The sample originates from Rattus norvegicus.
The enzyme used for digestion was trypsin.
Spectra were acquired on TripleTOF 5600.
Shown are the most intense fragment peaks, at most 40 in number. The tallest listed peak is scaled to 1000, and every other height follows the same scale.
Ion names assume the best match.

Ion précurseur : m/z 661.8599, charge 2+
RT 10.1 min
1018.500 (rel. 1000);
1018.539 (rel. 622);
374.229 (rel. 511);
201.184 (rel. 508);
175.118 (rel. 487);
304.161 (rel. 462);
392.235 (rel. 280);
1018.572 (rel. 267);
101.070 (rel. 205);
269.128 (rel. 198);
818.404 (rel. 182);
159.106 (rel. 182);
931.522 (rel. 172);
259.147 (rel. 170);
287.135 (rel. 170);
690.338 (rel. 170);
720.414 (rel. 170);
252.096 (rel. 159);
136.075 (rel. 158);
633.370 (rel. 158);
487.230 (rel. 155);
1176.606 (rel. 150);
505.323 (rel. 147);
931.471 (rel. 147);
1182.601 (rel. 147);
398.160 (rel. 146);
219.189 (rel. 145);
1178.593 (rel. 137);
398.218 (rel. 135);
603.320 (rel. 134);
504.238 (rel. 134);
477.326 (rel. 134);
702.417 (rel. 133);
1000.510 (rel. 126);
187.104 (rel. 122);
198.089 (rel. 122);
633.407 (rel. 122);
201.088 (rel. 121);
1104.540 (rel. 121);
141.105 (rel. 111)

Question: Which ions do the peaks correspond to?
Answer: 175.118 -> y1, 304.161 -> y2, 504.238 -> y4, 603.320 -> y5, 690.338 -> y6, 818.404 -> y7, 931.471 -> y8, 392.235 -> b1, 505.323 -> b2, 720.414 -> b4, 287.135 -> y2-NH3, 702.417 -> b4-H2O, 477.326 -> a2, 101.070 -> Q immonium

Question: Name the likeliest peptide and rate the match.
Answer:
#1 [iTRAQ8plex]-SLQSVAEER [99%]

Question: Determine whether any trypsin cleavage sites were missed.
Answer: No.

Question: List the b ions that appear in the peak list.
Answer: b1, b2 and b4.

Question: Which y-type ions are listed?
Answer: y1, y2, y4, y5, y6, y7 and y8.